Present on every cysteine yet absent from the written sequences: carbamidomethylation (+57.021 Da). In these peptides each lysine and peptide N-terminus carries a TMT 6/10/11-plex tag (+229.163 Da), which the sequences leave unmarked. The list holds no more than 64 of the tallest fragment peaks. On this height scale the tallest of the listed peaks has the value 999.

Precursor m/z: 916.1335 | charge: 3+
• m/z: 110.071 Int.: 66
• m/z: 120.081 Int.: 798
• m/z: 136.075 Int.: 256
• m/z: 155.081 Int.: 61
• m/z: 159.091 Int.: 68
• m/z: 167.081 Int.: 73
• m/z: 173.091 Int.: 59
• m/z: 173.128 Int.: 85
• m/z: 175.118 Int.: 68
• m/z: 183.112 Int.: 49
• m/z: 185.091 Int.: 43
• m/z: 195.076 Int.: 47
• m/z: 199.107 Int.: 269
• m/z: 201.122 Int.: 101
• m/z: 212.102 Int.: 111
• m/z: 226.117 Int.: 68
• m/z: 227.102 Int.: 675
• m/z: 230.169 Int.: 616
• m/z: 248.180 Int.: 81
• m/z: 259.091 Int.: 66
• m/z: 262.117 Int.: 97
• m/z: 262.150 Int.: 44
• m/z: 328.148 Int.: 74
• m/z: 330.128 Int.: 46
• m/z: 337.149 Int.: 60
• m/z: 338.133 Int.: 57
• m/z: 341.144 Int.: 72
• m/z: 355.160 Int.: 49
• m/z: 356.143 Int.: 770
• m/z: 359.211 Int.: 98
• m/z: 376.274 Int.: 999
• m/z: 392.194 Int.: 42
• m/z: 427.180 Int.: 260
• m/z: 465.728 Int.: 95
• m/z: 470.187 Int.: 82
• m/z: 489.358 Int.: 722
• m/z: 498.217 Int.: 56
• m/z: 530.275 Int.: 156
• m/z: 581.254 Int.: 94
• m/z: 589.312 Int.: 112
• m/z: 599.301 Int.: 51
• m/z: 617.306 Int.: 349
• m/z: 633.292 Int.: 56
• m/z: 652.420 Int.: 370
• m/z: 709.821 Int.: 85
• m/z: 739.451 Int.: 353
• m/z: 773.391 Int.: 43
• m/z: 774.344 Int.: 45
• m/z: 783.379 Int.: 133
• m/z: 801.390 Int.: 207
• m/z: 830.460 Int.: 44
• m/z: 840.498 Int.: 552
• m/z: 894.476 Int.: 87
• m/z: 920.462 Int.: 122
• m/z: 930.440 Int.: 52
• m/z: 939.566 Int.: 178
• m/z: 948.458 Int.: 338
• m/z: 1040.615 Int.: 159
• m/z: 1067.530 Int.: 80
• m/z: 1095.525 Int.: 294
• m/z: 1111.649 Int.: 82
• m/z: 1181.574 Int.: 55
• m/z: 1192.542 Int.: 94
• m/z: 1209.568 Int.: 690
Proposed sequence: EGNSPSFFNPEEAATVTSYLK (confidence 99%)
Molecular formula: C118[13C]8H190N26[15N]2O40
Monoisotopic mass: 2745.3903 Da
Share of listed intensity explained: 90%
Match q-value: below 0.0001
Protein: Putative helicase MOV-10 (Mov10, P23249)
Protein positions: 789-809
Species: Mus musculus
Precursor neutral mass: 2745.379 Da
Peak labels: imm. F 120.08 | imm. Y 136.08 | internal AT-H2O 155.08 | internal SP-H2O 167.08 | internal AT 173.09 | internal TV-CO 173.13 | internal TV-H2O 183.11 | internal SP 185.09 | internal PE-CO 199.11 | internal TV 201.12 | internal NP 212.10 | internal PE 227.10 | intact tag 230.17 | internal EE 259.09 | internal FN 262.12 | internal EEA 330.13 | internal PEE-H2O 338.13 | internal NPE 341.14 | internal PEE 356.14 | b1+ 359.21 | y1+ 376.27 | internal PEEA 427.18 | internal NPEE 470.19 | y2+ 489.36 | internal PEEAA 498.22 | b3+ 530.28 | a4+ 589.31 | b4-H2O+ 599.30 | b4+ 617.31 | y3+ 652.42 | y4+ 739.45 | a6+ 773.39 | b6-H2O+ 783.38 | b6+ 801.39 | y5+ 840.50 | a7+ 920.46 | b7-H2O+ 930.44 | y6+ 939.57 | b7+ 948.46 | y7+ 1040.62 | a8+ 1067.53 | b8+ 1095.53 | y8+ 1111.65 | a9+ 1181.57 | b9-NH3+ 1192.54 | b9+ 1209.57

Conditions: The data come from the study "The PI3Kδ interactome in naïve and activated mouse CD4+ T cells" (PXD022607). The sample under study is from Mus musculus. The sample: material: CD4+ T cell blasts; extract: streptavidin affinity purification; mixed: p110δ-AviTag vs control pull-down, unstimulated vs TCR-stimulated. Proteins were proteolysed with trypsin. For these measurements the instrument was Q Exactive Plus and fragmentation was done by HCD.